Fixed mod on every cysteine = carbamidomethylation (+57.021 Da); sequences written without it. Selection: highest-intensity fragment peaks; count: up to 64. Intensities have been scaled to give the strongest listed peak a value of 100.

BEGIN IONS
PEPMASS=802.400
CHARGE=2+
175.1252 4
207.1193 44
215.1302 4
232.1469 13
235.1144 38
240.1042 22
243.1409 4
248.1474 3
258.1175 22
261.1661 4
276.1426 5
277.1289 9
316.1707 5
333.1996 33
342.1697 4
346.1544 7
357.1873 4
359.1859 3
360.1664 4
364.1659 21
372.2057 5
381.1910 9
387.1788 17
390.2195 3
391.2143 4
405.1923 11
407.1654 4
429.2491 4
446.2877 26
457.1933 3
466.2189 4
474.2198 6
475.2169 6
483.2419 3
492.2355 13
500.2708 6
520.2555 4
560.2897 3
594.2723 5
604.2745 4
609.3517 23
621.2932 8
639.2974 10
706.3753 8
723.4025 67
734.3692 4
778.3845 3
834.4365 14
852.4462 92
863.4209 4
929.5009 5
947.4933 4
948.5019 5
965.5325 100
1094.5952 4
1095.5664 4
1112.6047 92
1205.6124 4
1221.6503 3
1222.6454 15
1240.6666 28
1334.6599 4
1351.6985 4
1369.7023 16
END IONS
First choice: SFEQFLEDYLKGK
Match confidence: 99%
Modified residues: none
Elemental formula: C75H110N16O23
Calculated mass: 1602.7930 Da
Explained intensity: 58%
Measured neutral mass: 1602.785 Da
Marked peaks: 965.5325 y8; 1112.6047 y9; 852.4462 y7; 723.4025 y6; 207.1193 a2; 235.1144 b2; 1240.6666 y10; 1369.7023 y11; 1222.6454 y10-H2O; 834.4365 y7-H2O; 706.3753 y6-NH3; 948.5019 y8-NH3; 1351.6985 y11-H2O; 734.3692 b6-H2O; 1095.5664 y9-NH3; 1094.5952 y9-H2O

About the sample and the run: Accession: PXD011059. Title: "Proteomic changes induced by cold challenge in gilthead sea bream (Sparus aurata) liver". The sample was prepared from Sparus aurata. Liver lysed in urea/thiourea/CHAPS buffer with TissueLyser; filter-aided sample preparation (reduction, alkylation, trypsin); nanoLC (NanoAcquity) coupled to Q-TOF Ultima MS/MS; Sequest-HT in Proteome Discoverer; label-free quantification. Sample details: material: liver (pool of three fish); time: t0 (start, 18 °C); medium: experimental feed formulation; setting: recirculating aquaculture system tanks; extract: urea/thiourea/CHAPS protein extract, filter-aided tryptic digest. The protease used was trypsin. MS instrument: Q-Tof Ultima.